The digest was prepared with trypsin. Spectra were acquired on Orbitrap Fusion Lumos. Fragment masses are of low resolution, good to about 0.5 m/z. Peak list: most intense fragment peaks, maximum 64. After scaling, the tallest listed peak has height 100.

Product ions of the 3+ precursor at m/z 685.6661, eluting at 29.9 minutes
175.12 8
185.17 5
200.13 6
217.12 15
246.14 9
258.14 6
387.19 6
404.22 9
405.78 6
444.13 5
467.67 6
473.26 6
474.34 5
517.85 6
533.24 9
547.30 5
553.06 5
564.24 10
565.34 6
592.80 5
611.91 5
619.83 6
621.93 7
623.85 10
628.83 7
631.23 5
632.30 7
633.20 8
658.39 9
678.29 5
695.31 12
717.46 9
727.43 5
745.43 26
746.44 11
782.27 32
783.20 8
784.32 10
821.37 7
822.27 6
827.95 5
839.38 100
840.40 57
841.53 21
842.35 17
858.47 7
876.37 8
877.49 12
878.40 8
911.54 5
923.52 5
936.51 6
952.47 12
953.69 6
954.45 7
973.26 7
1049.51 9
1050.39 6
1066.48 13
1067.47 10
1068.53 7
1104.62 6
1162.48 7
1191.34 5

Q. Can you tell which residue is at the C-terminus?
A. Arginine, symbol R.

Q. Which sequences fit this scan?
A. MSKGEVLMLNIGSMC(+57.02)TGAR (prob. 99%)

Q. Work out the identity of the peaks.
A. 175.12: y1+; 246.14: y2+; 564.24: y5+; 695.31: y6+; 782.27: y7+; 839.38: y8+; 952.47: y9+; 1066.48: y10+; 533.24: b5+; 632.30: b6+; 745.43: b7+; 876.37: b8+; 547.30: y5-NH3+; 678.29: y6-NH3+; 821.37: y8-H2O+; 727.43: b7-H2O+; 858.47: b8-H2O+; 717.46: a7+; 404.22: y4+ or b4+; 783.20: y7+ isotope; 840.40: y8+ isotope; 1067.47: y10+ isotope

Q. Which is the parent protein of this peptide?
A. Elongation factor Tu, chloroplastic (CHLRE_02g098450v5, A8I232), residues 389 to 407.

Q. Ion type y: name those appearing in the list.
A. y1, y2, y5, y6, y7, y8, y9 and y10.

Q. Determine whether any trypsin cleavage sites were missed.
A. The chain stayed uncut after K3, which makes 1.

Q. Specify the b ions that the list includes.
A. b5, b6, b7 and b8.